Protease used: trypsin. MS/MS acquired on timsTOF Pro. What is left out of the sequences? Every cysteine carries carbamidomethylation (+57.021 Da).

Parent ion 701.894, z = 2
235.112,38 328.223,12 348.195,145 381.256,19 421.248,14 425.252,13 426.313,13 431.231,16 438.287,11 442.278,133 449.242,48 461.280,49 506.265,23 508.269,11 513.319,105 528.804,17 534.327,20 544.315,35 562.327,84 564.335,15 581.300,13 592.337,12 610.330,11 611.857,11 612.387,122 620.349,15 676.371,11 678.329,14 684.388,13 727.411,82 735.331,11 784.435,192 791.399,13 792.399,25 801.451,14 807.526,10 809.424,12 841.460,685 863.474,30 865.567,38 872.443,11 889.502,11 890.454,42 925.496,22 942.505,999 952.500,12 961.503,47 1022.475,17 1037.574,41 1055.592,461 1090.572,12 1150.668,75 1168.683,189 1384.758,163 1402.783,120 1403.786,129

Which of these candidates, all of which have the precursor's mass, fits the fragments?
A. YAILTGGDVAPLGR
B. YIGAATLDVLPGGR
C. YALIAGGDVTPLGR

YAILTGGDVAPLGR, candidate A.

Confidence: near certain, 99%
Identified fragments:
235.112  b2
328.223  int ILT
348.195  b3
425.252  y4-NH3
442.278  y4
461.280  b4
513.319  y5
544.315  b5-H2O
562.327  b5
612.387  y6
676.371  b7
727.411  y7
784.435  y8
791.399  b8
841.460  y9
942.505  y10
961.503  b10
1037.574  y11-H2O
1055.592  y11
1150.668  y12-H2O
1168.683  y12
1402.783  parent
1403.786  parent 13C